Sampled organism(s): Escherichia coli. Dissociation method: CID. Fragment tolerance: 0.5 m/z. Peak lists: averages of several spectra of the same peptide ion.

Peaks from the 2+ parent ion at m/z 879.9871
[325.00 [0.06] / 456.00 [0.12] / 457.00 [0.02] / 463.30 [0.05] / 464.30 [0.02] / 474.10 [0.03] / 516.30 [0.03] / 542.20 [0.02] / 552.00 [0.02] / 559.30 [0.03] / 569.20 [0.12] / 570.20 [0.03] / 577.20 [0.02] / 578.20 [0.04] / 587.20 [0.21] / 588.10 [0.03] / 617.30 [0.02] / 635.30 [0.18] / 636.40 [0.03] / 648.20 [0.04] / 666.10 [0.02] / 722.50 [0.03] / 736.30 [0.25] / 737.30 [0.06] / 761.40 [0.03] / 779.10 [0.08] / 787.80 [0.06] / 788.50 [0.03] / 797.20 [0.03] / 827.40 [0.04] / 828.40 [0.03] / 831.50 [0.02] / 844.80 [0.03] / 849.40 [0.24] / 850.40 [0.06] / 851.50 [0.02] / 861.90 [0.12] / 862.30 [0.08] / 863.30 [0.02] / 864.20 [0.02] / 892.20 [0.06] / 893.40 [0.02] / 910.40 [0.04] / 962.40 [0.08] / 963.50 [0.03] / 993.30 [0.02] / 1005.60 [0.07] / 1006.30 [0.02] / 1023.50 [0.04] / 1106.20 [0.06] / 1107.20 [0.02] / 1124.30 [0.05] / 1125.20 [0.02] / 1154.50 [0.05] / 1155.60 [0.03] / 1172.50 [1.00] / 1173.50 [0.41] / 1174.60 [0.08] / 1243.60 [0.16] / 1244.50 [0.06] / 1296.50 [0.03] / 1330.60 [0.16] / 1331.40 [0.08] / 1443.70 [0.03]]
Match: LAMLSAPLLITGDTGTGK (99%)
Mods: none | Elemental formula: C77H135N19O25S | Calculated monoisotopic mass: 1757.9597 Da | Matched intensity: 73% | Organism: Escherichia coli | Order not shown by the fragments: L1-A2, P7-L8, T14-K18
Marked peaks:
| m/z | ion |
|---|---|
| 463.30 | y5 |
| 578.20 | y6 |
| 635.30 | y7 |
| 736.30 | y8 |
| 849.40 | y9 |
| 962.40 | y10 |
| 1172.50 | y12 |
| 1243.60 | y13 |
| 1330.60 | y14 |
| 1443.70 | y15 |
| 722.50 | y15(2+) |
| 787.80 | y16(2+) |
| 516.30 | b5 |
| 587.20 | b6 |
| 910.40 | b9 |
| 1023.50 | b10 |
| 1296.50 | b13 |
| 1154.50 | y12-H2O |
| 569.20 | b6-H2O |
| 1005.60 | b10-H2O |
| 559.30 | a6 |
| 464.30 | y5 M+1 |
| 588.10 | b6 M+1 |
| 636.40 | y7 M+1 |
| 737.30 | y8 M+1 |
| 850.40 | y9 M+1 |
| 963.50 | y10 M+1 |
| 1173.50 | y12 M+1 |
| 1244.50 | y13 M+1 |
| 1331.40 | y14 M+1 |